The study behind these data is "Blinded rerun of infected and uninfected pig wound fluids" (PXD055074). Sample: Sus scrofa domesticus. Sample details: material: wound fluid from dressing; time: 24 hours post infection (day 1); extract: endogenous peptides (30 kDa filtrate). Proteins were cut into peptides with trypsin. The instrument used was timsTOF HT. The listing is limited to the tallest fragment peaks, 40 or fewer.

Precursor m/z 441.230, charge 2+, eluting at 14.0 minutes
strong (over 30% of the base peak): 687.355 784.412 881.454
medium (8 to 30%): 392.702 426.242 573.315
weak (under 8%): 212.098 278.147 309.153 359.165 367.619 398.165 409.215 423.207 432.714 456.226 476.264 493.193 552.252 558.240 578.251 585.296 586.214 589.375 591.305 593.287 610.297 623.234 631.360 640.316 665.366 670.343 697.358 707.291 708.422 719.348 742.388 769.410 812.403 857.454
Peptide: PPNFPGPR 0.99
Calculated mass: 880.4555 Da
Explained intensity: 67%
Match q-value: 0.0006
Specificity: one end was not made by the enzyme
Order not fixed by the main ion series: P5-G6, P7-R8
Peaks accounted for:
426.24 → y4
573.32 → y5
687.36 → y6
784.41 → y7
392.70 → y7²⁺
309.15 → b3
456.23 → b4
610.30 → b6
409.22 → y4-NH3
670.34 → y6-NH3
432.71 → parent-NH3²⁺